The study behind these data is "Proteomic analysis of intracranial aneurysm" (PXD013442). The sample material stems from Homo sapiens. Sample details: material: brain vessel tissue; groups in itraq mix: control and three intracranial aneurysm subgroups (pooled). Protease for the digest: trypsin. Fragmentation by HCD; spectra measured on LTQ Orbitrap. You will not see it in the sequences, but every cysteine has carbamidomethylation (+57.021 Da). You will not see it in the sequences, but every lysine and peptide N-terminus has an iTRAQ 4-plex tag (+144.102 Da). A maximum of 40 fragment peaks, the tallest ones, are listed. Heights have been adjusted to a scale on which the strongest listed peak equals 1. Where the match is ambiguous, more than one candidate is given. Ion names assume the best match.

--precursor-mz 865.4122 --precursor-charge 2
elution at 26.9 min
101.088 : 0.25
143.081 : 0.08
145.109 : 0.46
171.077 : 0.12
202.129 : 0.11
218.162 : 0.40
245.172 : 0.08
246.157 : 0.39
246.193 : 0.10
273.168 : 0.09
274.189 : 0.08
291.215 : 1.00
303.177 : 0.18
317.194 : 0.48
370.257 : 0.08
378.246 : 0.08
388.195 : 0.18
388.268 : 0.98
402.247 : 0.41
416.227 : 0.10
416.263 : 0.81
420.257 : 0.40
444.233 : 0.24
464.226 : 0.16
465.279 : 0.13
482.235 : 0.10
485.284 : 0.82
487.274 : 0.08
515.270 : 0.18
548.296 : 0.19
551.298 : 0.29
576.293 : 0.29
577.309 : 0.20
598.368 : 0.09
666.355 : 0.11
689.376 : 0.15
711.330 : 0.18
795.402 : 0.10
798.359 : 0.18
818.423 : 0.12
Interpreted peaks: {"291.215": "y1 +K", "420.257": "y2 +E", "551.298": "y3 +M", "711.330": "y4 +C", "798.359": "y5 +S", "246.157": "b1 +T", "317.194": "b2 +A", "416.263": "b3 +V", "576.293": "b4 +C", "689.376": "b5 +I", "818.423": "b6 +E", "274.189": "y1-NH3", "402.247": "y2-H2O", "218.162": "a1", "388.268": "a3", "548.296": "a4", "145.109": "tag ion"}
Suggested sequence: TAVCIENSCMEK
Confidence in the match: 0.99
Mods: only the fixed ones
Molecular formula: C64[13C]6H120N18[15N]2O24S3
Calculated monoisotopic mass: 1728.8088 Da
Bond coverage: 11 of 11
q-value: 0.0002
Protein match: Periostin (POSTN, Q15063)
Order not shown by the fragments: none